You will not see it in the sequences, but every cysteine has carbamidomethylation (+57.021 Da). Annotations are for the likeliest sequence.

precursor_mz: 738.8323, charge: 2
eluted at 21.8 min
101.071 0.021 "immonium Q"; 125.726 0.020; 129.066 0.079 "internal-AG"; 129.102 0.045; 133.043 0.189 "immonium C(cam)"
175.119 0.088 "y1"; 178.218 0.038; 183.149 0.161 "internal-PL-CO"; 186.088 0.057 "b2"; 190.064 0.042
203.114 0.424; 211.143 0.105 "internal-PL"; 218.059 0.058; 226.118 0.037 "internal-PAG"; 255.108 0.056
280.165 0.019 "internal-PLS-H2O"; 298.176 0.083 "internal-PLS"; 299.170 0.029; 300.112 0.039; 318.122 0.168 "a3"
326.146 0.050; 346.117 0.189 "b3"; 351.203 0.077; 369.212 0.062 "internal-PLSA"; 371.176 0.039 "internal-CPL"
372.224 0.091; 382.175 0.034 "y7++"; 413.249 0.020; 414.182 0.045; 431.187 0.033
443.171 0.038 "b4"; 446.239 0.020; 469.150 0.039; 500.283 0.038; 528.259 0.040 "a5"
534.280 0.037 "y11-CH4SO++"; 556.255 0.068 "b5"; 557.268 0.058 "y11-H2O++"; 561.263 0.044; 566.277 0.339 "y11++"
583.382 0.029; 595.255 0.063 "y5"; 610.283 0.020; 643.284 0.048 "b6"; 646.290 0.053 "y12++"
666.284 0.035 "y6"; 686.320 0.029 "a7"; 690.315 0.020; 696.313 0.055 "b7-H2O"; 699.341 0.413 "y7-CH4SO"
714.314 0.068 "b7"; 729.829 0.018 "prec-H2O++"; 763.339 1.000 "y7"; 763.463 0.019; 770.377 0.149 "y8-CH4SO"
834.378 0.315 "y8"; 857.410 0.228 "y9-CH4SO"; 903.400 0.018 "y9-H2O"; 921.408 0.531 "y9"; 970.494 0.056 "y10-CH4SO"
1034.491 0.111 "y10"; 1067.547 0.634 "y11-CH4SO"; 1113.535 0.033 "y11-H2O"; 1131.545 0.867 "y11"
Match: GQCPLSAPAGTM(ox)DR (99%)
PTMs: oxidation on M12; Precursor mass error: +0.2 ppm; Matched intensity: 84%; Bond coverage: 9 of 13; Neutral mass: 1475.650 Da; Cleavage: one end was not made by the enzyme; Order not shown by the fragments: G1-Q2, G10-D13

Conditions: Sample conditions: run type: standard; material: synthetic tryptic peptide pool. The measurements used Orbitrap Fusion ETD as the mass spectrometer and HCD for fragmentation. Source: synthetic peptides.